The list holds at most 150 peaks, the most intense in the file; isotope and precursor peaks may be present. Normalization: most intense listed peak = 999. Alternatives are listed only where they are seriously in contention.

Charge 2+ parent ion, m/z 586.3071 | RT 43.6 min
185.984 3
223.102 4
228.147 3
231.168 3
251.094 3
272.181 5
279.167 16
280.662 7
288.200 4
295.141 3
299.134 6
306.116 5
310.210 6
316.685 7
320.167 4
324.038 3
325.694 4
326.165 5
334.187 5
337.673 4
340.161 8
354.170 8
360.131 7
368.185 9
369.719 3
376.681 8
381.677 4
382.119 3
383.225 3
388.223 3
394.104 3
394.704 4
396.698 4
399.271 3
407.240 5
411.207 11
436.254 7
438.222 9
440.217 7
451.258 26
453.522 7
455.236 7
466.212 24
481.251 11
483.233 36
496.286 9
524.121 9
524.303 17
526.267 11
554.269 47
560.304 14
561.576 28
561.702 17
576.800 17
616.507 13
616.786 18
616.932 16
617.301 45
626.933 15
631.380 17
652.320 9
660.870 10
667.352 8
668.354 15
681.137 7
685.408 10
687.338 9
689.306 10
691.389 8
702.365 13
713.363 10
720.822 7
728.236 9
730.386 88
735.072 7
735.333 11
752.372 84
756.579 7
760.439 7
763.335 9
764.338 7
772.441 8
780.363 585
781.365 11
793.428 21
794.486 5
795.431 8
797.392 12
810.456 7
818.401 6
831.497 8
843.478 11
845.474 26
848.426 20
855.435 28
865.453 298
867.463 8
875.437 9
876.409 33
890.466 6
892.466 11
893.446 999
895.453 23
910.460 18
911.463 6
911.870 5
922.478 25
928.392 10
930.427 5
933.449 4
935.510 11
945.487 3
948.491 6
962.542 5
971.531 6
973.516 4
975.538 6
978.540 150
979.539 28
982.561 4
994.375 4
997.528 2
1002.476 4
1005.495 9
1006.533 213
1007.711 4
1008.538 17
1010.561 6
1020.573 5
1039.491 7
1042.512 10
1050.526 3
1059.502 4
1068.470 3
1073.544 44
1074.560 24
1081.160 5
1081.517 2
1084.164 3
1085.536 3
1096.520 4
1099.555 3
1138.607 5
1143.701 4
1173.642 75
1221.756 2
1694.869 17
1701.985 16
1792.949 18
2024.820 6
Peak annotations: 279.167 y2, 845.474 y7, 1008.538 y8, 483.233 b3, 554.269 b4, 326.165 b5++, 780.363 b6, 893.446 b7, 1006.533 b8, 466.212 b3-NH3, 763.335 b6-NH3, 381.677 b6-H2O++, 875.437 b7-H2O, 876.409 b7-NH3, 438.222 b7-H2O++, 299.134 a2, 455.236 a3, 526.267 a4, 752.372 a6, 865.453 a7, 978.540 a8, 228.147 int RA, 320.167 int YR, 764.338 b6-NH3 M+1, 781.365 b6 M+1, 979.539 a8 M+1
What it could be:
#1 YYRAPELIF (0.99)
Modified residues: none; Theoretical neutral mass: 1170.6073 Da; Share of listed intensity explained: 67%; Backbone bonds with an ion: 8 of 8; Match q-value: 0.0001; Neutral mass: 1170.600 Da; Residues whose order the peaks leave open: none

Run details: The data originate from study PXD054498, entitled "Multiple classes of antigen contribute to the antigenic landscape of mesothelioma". Sample: Homo sapiens. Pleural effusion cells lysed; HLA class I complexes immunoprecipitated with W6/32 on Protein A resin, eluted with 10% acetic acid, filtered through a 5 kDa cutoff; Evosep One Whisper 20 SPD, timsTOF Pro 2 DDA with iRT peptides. Sample conditions: material: pleural effusion cells; clinical group: epithelioid malignant pleural mesothelioma; extract: HLA class I peptides (W6/32 immunoprecipitation). Data were acquired on peptides that had not been treated with a protease. Instrument used: Bruker Daltonics timsTOF series.